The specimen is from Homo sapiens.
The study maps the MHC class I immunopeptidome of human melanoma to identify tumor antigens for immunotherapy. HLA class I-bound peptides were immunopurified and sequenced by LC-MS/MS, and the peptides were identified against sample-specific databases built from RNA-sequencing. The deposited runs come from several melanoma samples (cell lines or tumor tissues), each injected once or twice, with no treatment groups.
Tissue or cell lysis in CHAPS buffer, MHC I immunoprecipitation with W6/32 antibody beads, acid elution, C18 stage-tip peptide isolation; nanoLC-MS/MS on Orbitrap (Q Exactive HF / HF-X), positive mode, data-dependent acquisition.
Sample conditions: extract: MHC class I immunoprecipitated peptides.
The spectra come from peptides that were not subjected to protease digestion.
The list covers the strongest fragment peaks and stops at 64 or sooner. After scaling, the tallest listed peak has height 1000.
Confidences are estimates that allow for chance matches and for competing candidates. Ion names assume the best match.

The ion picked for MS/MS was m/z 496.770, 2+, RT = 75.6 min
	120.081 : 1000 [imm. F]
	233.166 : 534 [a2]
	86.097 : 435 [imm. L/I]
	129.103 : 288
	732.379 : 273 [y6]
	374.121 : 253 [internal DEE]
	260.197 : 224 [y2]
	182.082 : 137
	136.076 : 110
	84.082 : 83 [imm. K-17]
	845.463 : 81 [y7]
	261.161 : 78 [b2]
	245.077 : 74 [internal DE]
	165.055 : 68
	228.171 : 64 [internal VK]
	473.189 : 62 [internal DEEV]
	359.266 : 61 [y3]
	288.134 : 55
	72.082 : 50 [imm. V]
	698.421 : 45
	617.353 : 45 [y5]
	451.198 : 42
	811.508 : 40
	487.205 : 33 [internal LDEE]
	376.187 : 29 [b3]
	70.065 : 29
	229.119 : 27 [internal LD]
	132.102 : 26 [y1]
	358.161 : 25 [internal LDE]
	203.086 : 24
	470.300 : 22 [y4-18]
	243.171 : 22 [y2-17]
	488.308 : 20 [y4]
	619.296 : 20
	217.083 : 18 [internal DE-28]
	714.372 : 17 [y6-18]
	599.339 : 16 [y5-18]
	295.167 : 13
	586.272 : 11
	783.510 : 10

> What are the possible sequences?
FLDEEVKL
Conf.: 99%